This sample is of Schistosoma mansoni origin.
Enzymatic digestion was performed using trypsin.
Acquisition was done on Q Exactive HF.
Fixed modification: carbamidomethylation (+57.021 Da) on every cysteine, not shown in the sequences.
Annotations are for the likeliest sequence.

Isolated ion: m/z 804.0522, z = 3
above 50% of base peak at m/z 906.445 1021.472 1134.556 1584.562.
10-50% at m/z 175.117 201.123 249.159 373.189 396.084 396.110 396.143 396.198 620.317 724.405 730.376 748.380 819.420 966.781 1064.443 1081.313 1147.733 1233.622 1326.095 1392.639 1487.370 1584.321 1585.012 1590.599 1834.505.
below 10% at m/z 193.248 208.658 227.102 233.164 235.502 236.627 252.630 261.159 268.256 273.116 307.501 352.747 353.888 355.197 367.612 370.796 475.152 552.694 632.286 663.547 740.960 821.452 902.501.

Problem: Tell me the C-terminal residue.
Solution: R = arginine.

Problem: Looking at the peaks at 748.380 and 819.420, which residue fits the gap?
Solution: Taking the difference yields 71.040, in agreement with alanine (A), residue mass 71.037.

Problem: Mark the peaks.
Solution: {"175.12": "y(1)", "233.16": "a(2)", "261.16": "b(2)", "273.12": "int(TGN)", "620.32": "y(5)", "748.38": "y(6)", "819.42": "y(7)", "906.45": "y(8)", "1021.47": "y(9)", "1064.44": "b(9)", "1134.56": "y(10)", "1233.62": "y(11)"}

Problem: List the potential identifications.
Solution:
1) LFQETGNCNLVIDSAQSMNIR (prob. 99%)

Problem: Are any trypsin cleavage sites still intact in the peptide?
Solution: There are none.

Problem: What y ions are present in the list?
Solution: y1, y5, y6, y7, y8, y9, y10 and y11.